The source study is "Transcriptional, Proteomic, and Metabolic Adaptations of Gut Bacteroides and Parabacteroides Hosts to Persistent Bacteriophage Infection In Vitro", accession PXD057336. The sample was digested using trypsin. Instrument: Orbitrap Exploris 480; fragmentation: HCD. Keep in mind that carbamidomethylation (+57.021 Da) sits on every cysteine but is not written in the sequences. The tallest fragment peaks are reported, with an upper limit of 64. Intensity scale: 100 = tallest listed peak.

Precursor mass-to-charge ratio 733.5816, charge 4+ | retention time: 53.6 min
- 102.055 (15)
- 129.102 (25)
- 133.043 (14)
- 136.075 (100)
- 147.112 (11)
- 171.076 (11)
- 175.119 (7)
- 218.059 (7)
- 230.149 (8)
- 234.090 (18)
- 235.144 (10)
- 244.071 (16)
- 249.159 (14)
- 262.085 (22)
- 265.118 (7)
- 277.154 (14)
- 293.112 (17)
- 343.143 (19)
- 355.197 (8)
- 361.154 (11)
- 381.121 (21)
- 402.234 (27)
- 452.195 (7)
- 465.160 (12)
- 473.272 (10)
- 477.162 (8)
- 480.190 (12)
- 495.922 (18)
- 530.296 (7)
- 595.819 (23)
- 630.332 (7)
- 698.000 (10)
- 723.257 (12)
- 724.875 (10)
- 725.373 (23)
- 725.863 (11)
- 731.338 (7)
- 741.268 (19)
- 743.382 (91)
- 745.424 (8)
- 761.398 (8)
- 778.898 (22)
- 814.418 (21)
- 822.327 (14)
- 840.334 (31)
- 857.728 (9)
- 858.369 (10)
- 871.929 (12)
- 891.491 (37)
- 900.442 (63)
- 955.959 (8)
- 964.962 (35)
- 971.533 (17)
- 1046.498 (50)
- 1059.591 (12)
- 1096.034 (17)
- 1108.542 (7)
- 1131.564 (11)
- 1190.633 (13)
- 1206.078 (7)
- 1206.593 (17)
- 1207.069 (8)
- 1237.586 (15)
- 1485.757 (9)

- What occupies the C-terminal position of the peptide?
  K = lysine.

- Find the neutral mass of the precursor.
  Mass (neutral) 2930.297 Da, computed as (m/z − 1.00728) × 4.

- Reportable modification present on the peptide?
  No, there is none to report.

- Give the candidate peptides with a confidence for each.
  CTVCGYVYEGDAAPEKCPLCKAPASK
ID confidence: 99%

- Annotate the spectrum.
  147.112: y1
402.234: y4
473.272: y5
761.398: y7
971.533: y9
1131.564: y10
630.332: y11++
1485.757: y13
743.382: y13++
495.922: y13+++
778.898: y14++
814.418: y15++
871.929: y16++
900.442: y17++
964.962: y18++
1046.498: y19++
698.000: y19+++
1096.034: y20++
1206.078: y22++
857.728: y23+++
262.085: b2
361.154: b3
741.268: b6
840.334: b7
129.102: y1-H2O
955.959: y18-H2O++
343.143: b3-H2O
723.257: b6-H2O
822.327: b7-H2O
133.043: a1
234.090: a2
218.059: int(CG)
265.118: int(YE-CO)
293.112: int(YE)
355.197: int(PEK)
381.121: int(CGY)
465.160: int(YEGD)
480.190: int(VCGY)
102.055: imm E
136.075: imm Y

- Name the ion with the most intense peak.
  Peak at m/z 136.075, assigned imm Y: the immonium ion of tyrosine.

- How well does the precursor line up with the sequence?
  Error in ppm: -3.3 (calculated m/z 733.5841).